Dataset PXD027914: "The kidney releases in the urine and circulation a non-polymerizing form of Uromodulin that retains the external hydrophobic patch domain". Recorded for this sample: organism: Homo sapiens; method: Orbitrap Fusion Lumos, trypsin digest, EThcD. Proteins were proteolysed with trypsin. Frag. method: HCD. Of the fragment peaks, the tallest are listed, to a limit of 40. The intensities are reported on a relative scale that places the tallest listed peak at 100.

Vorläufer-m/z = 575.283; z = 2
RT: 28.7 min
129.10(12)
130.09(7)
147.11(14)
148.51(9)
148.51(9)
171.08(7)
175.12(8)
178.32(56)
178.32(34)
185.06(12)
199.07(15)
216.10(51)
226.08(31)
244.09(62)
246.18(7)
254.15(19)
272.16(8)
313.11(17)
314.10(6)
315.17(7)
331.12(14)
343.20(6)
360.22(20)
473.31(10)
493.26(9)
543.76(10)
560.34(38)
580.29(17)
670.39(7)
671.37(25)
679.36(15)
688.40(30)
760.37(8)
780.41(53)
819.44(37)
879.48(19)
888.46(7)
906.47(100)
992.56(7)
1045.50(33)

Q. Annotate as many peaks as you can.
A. 906.47 is y8; 244.09 is b2; 216.10 is a2; 560.34 is y5; 819.44 is y7; 226.08 is b2-18; 688.40 is y6; 671.37 is y6-17; 360.22 is y3; 313.11 is b3-18; 147.11 is y1; 331.12 is b3; 129.10 is y1-18; 473.31 is y4; 272.16 is y5-17^2+; 888.46 is y8-18; 670.39 is y6-18; 315.17 is internal SLN; 246.18 is y2; 130.09 is y1-17; 343.20 is y3-17; 314.10 is b3-17

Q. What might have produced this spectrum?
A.
  NESMQSLNVK | very high, 99%

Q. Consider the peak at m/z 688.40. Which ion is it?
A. m/z 688.40 is due to y6, that is, the last 6 residues (QSLNVK), charge 1+.

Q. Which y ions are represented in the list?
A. y1, y2, y3, y4, y5, y6, y7 and y8.

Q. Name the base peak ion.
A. m/z 906.47 is labelled y8, which refers to the last 8 residues (SMQSLNVK), charge 1+.